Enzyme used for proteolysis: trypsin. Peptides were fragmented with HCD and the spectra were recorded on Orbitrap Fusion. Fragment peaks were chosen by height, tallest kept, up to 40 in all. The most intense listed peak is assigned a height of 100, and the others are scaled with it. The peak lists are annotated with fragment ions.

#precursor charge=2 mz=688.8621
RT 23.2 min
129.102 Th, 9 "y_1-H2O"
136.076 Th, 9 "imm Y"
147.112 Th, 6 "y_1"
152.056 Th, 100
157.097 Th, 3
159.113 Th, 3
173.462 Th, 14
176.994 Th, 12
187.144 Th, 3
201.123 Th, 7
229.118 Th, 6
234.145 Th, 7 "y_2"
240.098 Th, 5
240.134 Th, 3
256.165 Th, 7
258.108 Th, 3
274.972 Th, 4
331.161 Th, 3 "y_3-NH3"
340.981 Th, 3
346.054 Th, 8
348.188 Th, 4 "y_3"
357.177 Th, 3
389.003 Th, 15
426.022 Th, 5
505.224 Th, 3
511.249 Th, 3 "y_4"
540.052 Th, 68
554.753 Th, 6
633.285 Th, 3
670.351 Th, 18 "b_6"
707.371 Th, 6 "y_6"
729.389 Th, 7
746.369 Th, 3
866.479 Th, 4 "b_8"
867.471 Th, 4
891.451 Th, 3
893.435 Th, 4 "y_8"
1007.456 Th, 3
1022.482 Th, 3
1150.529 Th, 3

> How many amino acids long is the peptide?
The peptide has 12 residues.

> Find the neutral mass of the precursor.
With 1.00728 as the proton mass, (m/z − 1.00728) × 2 = 1375.710 Da.

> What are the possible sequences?
RDVLADPVYNSK - 99%

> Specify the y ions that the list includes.
y1, y2, y3, y4, y6 and y8.

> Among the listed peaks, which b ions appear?
b6 and b8.